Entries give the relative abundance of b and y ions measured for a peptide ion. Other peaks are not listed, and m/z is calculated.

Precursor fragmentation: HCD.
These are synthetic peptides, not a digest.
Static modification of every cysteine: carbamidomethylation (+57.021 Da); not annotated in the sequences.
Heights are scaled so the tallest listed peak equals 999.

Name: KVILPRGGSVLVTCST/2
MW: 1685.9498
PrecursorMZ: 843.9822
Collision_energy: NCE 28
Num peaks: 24
120.066 80 y1
207.098 100 y2
228.171 70 b2
341.255 140 b3
367.128 380 y3
454.339 250 b4
468.176 440 y4
504.322 100 b10++
560.864 400 b11++
567.244 80 y5
610.398 579 b12++
660.922 430 b13++
680.328 60 y6
740.937 350 b14++
784.453 330 b15++
908.568 50 b9
1007.636 230 b10
1120.720 490 b11
1219.788 999 b12
1233.626 609 y12
1320.836 340 b13
1346.710 220 y13
1459.794 260 y14
1558.862 100 y15

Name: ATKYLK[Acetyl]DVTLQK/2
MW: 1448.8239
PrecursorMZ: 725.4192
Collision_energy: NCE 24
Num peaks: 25
147.113 180 y1
173.092 50 b2
275.171 220 y2
301.187 180 b3
388.255 150 y3
464.250 300 b4
489.303 290 y4
531.795 40 b9++
575.329 50 y9++
577.334 220 b5
588.372 250 y5
639.377 999 y10++
652.366 60 b11++
689.901 250 y11++
703.398 470 y6
747.440 260 b6
862.467 210 b7
873.504 519 y7
961.535 210 b8
986.588 569 y8
1062.583 130 b9
1149.651 879 y9
1175.667 160 b10
1277.746 80 y10
1303.726 160 b11

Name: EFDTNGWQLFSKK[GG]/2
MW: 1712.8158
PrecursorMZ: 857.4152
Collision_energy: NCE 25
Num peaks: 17
261.156 749 y1
277.118 160 b2
389.251 350 y2
392.145 130 b3
476.283 939 y3
493.193 180 b4
623.351 999 y4
719.360 430 y11++
736.435 759 y5
850.337 230 b7
864.494 659 y6
978.395 170 b8
1050.573 310 y7
1091.479 210 b9
1107.595 669 y8
1221.637 450 y9
1453.675 170 b12

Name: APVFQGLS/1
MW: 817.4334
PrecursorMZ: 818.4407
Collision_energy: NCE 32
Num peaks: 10
169.097 649 b2
219.134 60 y2
268.166 999 b3
404.214 210 y4
415.234 739 b4
543.293 659 b5
551.282 210 y5
600.314 509 b6
713.398 370 b7
747.404 180 y7